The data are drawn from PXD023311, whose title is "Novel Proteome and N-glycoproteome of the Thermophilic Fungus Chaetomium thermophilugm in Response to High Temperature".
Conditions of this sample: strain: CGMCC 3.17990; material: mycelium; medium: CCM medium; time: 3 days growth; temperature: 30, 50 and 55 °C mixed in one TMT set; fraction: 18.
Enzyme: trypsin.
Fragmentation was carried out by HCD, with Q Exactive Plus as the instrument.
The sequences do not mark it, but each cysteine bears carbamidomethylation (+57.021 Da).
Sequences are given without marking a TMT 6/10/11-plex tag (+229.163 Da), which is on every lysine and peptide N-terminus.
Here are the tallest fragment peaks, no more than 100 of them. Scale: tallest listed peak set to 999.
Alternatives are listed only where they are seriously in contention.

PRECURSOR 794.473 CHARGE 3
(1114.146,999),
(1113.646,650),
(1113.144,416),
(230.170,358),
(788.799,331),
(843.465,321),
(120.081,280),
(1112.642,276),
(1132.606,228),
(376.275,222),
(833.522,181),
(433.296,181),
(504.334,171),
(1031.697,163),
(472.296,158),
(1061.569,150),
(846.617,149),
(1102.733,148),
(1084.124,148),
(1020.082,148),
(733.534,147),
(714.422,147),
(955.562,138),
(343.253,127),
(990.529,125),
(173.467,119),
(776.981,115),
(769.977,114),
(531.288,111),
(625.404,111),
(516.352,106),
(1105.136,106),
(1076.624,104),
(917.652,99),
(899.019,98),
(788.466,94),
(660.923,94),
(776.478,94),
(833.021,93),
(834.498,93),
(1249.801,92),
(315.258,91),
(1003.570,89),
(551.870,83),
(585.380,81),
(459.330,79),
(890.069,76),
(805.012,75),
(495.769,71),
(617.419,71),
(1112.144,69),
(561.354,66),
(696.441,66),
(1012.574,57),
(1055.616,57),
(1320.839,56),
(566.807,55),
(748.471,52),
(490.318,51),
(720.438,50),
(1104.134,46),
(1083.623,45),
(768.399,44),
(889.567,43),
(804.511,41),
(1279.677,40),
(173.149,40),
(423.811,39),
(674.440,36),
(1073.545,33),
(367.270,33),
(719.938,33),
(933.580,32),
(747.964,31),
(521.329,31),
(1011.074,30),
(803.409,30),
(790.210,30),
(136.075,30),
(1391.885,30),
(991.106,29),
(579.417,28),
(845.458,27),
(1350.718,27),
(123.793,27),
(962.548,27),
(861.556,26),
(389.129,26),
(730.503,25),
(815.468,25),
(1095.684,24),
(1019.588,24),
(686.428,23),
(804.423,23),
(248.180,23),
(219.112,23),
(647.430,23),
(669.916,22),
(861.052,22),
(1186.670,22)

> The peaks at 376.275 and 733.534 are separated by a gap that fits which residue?
gap=357.259; residue=lysine (K) with a TMT 6/10/11-plex tag; residue mass=357.258

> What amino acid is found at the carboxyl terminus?
Residue: lysine (K).

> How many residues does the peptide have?
Residue count: 15.

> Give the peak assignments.
imm(F) at 120.08, FA internal at 219.11, intact tag at 230.17, a1 at 315.26, b1 at 343.25, y2^2 at 367.27, y1 at 376.28, y3^2 at 423.81, y4^2 at 459.33, b2 at 472.30, y5^2 at 516.35, y6^2 at 551.87, b3 at 585.38, y7^2 at 625.40, y8^2 at 660.92, a4 at 686.43, y9^2 at 696.44, b4 at 714.42, y2 at 733.53, y10^2 at 769.98, p-H2O^3 at 788.47, p-NH3^3 at 788.80, a5 at 815.47, y11^2 at 834.50, b5 at 843.47, y3 at 846.62, y12^2 at 899.02, y4 at 917.65, y13^2 at 955.56, b6 at 990.53, b14^2 at 1003.57, y14-H2O^2 at 1011.07, y14^2 at 1020.08, y5 at 1031.70, b7 at 1061.57, y6 at 1102.73, b8 at 1132.61, y7 at 1249.80, b9 at 1279.68, y8 at 1320.84, b10 at 1350.72, y9 at 1391.89

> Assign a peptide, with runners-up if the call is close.
IELEEFAAFANALKK - 99%